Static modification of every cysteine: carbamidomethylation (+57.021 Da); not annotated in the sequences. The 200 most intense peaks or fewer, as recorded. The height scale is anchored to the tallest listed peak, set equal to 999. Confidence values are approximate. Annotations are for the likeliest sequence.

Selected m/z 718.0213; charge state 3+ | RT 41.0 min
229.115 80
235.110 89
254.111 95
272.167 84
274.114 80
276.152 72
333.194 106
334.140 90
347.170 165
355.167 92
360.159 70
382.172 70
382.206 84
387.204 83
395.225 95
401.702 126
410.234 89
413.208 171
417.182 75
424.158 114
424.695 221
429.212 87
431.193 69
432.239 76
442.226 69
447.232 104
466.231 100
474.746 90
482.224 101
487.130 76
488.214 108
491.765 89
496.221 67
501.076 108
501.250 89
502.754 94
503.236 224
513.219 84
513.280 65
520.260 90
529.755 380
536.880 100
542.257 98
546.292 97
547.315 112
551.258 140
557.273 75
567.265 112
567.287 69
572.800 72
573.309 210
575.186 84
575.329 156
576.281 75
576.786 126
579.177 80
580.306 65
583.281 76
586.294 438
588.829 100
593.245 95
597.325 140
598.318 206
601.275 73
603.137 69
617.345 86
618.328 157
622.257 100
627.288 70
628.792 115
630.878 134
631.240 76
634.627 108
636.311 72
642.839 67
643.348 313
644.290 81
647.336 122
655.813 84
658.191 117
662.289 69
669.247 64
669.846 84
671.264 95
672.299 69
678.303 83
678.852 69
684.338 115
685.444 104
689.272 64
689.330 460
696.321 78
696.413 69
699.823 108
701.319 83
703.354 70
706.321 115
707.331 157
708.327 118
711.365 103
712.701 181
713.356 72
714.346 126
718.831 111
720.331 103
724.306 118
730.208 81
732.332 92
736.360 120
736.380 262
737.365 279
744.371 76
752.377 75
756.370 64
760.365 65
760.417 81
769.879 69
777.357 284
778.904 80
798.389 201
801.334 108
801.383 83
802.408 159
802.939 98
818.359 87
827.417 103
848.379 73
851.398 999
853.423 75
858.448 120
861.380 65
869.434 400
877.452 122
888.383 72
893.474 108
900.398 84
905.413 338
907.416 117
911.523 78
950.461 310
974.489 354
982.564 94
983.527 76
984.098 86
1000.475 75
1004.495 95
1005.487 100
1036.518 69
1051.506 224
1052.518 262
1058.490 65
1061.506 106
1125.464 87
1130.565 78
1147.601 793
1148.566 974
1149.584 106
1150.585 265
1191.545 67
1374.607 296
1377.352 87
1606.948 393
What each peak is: 573.309 -> y(5), 736.380 -> y(6), 851.398 -> y(7), 950.461 -> y(8), 1051.506 -> y(9), 1148.566 -> y(10), 431.193 -> b(4), 706.321 -> b(6), 777.357 -> b(7), 905.413 -> b(9), 1004.495 -> b(10), 1130.565 -> y(10)-H2O, 888.383 -> b(9)-NH3, 347.170 -> internal FQA, 360.159 -> internal MLD, 1052.518 -> y(9) 13C
Best candidate: AMLDFQAAGVPTVDYGNNIR (90%)
Modifications: none | Calculated mass: 2151.0419 Da | Error: +0.1 ppm | Intensity explained: 21% | Cleavages seen: 10 of 19 | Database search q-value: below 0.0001 | From protein: Urocanate hydratase (hutU, B8H2R9) | Location: 307-326 | Observed mass: 2151.042 Da | Order not fixed by the main ion series: A1-D4, F5-Q6, A8-G9, G16-R20

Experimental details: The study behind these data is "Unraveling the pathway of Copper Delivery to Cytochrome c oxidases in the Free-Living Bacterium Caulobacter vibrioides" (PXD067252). This one is from Caulobacter vibrioides NA1000. Experimental condition: strain: NA1000; material: whole cells. Proteins were proteolysed with trypsin. Spectra were acquired on timsTOF Pro.